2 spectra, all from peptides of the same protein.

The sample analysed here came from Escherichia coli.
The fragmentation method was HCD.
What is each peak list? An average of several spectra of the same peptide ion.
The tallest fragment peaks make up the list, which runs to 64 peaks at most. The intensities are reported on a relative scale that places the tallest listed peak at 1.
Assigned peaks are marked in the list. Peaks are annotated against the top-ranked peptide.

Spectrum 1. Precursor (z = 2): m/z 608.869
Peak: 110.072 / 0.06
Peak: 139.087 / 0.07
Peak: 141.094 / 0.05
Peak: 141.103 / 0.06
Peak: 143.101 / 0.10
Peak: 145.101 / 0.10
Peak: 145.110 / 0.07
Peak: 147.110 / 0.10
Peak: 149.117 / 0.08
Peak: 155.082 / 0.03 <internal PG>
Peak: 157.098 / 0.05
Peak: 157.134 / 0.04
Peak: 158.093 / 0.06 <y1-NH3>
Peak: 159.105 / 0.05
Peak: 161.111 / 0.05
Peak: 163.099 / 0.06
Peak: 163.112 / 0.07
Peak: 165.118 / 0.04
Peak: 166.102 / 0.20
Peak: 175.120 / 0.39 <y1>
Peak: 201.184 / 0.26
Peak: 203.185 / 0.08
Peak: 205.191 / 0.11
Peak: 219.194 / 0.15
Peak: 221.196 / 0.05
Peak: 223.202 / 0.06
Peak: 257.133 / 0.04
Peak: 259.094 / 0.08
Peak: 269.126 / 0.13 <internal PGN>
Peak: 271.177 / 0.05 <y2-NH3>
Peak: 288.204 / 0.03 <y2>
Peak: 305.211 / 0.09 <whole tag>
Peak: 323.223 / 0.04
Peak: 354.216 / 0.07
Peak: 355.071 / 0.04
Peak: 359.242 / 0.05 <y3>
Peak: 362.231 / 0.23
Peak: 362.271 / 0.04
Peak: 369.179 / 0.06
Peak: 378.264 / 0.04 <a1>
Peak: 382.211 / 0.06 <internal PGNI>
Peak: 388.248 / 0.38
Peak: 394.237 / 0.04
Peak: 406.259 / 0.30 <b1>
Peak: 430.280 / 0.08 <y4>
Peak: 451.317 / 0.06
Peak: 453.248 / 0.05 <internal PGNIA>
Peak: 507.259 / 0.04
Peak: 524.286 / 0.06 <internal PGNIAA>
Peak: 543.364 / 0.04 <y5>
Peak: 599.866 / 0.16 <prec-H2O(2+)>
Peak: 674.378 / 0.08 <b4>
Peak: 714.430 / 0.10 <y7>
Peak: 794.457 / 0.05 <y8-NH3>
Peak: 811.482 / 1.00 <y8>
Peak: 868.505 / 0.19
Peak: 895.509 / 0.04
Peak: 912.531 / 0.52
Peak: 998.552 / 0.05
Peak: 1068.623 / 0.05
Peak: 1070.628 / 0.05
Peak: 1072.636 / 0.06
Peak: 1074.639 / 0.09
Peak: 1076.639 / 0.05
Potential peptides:
1. (+304.21)-TPGNIAAIR - 0.99

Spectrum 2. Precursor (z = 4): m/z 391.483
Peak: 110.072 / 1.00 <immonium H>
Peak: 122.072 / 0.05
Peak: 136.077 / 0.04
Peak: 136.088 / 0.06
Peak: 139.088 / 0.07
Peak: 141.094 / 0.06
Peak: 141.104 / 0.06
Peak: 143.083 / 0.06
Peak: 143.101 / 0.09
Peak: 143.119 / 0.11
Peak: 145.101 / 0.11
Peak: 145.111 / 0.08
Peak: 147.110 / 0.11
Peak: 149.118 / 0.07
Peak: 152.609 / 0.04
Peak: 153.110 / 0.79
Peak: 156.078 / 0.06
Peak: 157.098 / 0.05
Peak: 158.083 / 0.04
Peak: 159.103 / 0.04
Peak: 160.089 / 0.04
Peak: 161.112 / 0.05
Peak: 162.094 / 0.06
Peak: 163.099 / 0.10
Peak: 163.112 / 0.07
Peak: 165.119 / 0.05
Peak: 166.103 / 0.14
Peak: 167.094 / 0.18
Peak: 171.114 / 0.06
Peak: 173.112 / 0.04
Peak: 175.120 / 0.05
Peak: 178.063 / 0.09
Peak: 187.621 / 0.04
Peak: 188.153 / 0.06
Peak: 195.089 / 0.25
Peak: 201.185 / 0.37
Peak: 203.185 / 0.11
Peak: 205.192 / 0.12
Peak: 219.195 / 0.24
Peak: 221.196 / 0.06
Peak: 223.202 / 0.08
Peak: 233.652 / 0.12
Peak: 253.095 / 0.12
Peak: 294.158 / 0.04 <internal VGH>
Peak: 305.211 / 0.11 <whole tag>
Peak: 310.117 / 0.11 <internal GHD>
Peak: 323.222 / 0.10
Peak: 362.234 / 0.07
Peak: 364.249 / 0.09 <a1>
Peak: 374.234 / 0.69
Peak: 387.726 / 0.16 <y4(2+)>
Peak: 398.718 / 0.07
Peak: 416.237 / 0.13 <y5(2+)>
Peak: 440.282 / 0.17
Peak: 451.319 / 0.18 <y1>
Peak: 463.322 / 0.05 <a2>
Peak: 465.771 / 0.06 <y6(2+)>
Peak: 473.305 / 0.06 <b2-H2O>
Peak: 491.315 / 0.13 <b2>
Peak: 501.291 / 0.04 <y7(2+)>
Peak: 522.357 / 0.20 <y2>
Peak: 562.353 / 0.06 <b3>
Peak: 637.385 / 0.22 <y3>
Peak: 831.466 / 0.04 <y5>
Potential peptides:
1. (+304.21)-SVAAVGHDAK(+304.21) - 0.99

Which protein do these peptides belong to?
Cell shape-determining protein MreB (mreB, P0A9X4).

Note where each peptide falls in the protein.
SVAAVGHDAK (51-60), TPGNIAAIR (66-74).

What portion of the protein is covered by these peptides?
5% (19 of 347 residues).